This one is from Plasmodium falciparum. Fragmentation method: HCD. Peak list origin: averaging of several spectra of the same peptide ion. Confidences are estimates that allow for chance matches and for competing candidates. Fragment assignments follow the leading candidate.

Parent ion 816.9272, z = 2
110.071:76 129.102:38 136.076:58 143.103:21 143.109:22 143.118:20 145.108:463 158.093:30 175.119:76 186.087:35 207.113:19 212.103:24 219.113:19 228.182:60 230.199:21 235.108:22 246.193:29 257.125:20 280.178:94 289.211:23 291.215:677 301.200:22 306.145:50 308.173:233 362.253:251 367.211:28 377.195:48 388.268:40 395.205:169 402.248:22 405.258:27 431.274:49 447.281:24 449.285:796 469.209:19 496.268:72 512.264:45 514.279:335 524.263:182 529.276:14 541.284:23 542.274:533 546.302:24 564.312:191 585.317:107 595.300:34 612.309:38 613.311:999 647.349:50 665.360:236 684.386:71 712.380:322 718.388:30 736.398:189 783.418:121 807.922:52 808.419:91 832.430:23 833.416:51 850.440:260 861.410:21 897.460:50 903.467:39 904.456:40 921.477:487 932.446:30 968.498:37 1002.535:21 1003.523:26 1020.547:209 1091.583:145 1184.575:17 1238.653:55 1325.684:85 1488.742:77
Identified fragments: y1 +K(+144.10) at 291.215, y2 +A at 362.253, y3 +S at 449.285, y4 +D at 564.312, y5 +T at 665.360, y6 +A at 736.398, y7 +N at 850.440, y8 +A at 921.477, y9 +V at 1020.547, y10 +A at 1091.583, y11 +F at 1238.653, y12 +S at 1325.684, b1 +(+144.10)-Y at 308.173, b2 +S at 395.205, b3 +F at 542.274, b4 +A at 613.311, b5 +V at 712.380, b6 +A at 783.418, b7 +N at 897.460, b8 +A at 968.498, b10 +TD at 1184.575, y3-H2O at 431.274, y4-H2O at 546.302, y5-H2O at 647.349, y6-H2O at 718.388, y7-H2O at 832.430, y7-NH3 at 833.416, y8-H2O at 903.467, y8-NH3 at 904.456, y9-H2O at 1002.535, y9-NH3 at 1003.523, b2-H2O at 377.195, b3-H2O at 524.263, b4-H2O at 595.300, a1 at 280.178, a2 at 367.211, a3 at 514.279, a4 at 585.317, a5 at 684.386, prec-H2O 2+ at 807.922, prec-NH3 2+ at 808.419, internal-AN-CO at 158.093, internal-AN at 186.087, internal-SF-CO at 207.113, internal-FA at 219.113, internal-SF at 235.108, internal-ANA at 257.125, internal-SFA at 306.145, imm(Y) at 136.076, intact tag at 145.108
Top candidate: (+144.10)-YSFAVANATDSAK(+144.10)
Estimated confidence: 99%
Mods: an iTRAQ 4-plex tag on the N-terminus and an iTRAQ 4-plex tag on K13
Formula: C67[13C]6H113N17[15N]2O23
Calculated monoisotopic mass: 1631.8399 Da
Residues the ladder does not order: none